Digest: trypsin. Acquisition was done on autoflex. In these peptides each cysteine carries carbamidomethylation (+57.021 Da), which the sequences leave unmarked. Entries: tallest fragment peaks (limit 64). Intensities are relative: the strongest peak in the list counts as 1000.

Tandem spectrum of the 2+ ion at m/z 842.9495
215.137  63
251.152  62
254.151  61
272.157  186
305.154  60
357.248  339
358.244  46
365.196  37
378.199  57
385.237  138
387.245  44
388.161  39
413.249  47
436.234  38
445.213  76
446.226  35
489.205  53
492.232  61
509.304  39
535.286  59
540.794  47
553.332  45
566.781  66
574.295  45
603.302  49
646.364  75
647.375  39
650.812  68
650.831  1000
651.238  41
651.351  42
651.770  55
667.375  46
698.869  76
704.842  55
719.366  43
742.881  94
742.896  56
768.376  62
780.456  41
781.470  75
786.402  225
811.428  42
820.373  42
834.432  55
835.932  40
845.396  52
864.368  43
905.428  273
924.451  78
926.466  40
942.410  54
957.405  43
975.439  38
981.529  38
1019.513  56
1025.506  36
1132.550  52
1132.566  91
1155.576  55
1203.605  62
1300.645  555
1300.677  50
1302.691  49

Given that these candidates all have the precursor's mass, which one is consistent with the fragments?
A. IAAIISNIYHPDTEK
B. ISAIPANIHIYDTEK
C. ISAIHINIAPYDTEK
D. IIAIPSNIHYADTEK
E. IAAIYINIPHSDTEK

Select B (ISAIPANIHIYDTEK).

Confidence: almost certain, 99%
Peak identities: 492.232 = y4, 768.376 = y6 +IY, 905.428 = y7 +H, 1132.566 = y9 +NI, 566.781 = y9(2+), 1203.605 = y10 +A, 1300.645 = y11 +P, 650.831 = y11(2+), 742.896 = y13(2+) +AI, 786.402 = y14(2+) +S, 272.157 = b3 +ISA, 553.332 = b6 +IPA, 667.375 = b7 +N, 780.456 = b8 +I, 698.869 = y12-NH3(2+), 254.151 = b3-H2O, 834.432 = precursor-NH3(2+), 646.364 = int PANIHI